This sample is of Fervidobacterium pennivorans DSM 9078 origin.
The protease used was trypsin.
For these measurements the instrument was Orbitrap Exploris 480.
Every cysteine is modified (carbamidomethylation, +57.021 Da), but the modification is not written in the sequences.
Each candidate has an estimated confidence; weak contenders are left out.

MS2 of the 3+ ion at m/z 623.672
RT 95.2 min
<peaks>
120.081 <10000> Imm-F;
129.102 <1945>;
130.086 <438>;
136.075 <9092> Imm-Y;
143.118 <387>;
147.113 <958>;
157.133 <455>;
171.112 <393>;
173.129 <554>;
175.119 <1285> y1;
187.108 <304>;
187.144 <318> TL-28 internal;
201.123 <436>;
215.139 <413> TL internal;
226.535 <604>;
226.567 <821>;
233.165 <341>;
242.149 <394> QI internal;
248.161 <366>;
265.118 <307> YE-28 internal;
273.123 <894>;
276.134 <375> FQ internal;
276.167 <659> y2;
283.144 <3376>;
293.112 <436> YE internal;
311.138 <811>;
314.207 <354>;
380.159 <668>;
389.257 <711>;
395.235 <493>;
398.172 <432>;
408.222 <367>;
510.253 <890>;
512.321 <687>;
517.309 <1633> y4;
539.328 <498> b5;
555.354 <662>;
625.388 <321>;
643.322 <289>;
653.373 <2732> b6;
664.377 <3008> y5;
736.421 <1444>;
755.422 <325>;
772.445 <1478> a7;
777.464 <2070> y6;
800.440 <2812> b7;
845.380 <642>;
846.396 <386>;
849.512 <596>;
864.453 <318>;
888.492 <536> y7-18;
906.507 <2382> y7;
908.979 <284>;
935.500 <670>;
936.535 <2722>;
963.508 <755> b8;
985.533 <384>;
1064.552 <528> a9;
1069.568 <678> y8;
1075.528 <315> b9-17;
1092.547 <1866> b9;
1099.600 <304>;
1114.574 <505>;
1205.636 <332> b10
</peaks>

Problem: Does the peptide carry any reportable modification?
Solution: No, nothing to report.

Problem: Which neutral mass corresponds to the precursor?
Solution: The m/z less the proton mass (1.00728), all multiplied by 3, is 1867.994 Da.

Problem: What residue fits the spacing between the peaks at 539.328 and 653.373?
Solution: A residue mass of 114.043, that of asparagine (N), matches the observed gap of 114.045.

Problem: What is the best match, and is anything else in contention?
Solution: RPTLANFYELFQITR, probability 99%
Another precursor seems to contribute: FYSILIDFTK, charge 2, m/z 623.84; its peaks: 147.113 [y1]; 248.161 [y2]; 311.138 [b2]; 398.172 [b3]; 510.253 [y4]; 736.421 [y6]; 849.512 [y7]; 936.535 [y8]; 1099.600 [y9]